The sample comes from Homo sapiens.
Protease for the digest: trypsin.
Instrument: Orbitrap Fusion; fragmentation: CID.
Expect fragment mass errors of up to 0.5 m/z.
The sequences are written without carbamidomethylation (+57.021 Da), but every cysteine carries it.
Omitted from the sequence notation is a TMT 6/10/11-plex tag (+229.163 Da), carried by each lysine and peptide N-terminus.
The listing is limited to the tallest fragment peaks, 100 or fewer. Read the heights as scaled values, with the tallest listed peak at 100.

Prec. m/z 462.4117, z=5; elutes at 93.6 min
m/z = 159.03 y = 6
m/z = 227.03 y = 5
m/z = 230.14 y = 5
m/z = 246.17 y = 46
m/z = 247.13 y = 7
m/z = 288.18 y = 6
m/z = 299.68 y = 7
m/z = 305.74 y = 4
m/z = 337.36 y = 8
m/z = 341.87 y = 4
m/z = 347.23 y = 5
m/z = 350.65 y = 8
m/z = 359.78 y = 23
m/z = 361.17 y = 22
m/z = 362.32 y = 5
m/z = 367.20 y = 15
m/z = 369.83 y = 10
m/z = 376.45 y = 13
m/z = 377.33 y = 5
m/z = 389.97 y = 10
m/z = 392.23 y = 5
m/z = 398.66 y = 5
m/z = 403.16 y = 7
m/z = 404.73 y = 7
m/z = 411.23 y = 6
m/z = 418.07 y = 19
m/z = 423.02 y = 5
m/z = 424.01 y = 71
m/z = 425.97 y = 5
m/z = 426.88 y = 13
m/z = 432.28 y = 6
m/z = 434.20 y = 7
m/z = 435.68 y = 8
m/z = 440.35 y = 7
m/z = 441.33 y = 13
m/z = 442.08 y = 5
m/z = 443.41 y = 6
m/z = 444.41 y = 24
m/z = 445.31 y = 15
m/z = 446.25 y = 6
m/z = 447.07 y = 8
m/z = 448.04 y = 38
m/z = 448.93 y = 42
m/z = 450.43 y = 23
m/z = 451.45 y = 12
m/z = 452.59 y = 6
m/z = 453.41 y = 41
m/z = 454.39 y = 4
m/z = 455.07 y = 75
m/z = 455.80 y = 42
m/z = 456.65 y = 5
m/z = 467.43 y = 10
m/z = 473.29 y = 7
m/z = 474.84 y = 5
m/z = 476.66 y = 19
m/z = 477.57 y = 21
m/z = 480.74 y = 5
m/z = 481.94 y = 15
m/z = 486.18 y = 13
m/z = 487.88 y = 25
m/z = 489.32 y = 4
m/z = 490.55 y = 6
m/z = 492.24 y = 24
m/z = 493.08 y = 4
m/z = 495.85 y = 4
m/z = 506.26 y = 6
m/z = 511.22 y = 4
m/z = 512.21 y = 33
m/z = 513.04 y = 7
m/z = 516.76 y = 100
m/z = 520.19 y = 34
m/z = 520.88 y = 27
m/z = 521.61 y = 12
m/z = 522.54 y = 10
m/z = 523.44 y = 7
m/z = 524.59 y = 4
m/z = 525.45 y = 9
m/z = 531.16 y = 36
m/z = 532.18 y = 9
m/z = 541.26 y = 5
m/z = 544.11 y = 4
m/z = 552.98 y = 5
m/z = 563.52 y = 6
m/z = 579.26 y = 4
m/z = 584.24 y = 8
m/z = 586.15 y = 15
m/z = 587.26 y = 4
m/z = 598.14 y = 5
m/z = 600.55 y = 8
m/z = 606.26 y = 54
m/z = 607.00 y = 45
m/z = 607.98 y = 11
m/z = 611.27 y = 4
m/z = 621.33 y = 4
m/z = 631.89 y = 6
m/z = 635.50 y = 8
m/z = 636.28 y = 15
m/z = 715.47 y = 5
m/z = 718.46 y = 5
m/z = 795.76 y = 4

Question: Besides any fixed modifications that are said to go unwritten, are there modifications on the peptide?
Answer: No, nothing to report.

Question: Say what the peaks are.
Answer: 246.17: y(2); 361.17: y(3); 492.24: y(4); 621.33: y(5); 718.46: y(6); 359.78: y(6)²⁺; 441.33: y(7)²⁺; 607.00: y(10)²⁺; 635.50: y(11)²⁺; 424.01: y(11)³⁺; 586.15: y(16)³⁺; 367.20: b(1); 369.83: b(5)²⁺; 520.19: b(7)²⁺; 531.16: b(12)³⁺; 159.03: imm(W); 362.32: y(3) M+1; 493.08: y(4) M+1

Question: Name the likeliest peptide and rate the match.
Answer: HWGAGWDGGHHYPEMDAR
P(correct): 90%

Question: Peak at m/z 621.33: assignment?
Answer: Peak m/z 621.33 -> y(5): the last 5 residues (EMDAR), charge 1+.

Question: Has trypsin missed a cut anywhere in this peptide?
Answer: No missed cleavages.

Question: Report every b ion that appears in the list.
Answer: b1, b5, b7 and b12.

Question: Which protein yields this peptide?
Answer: Cdc42 effector protein 1 (CDC42EP1, Q00587), residues 320 to 337.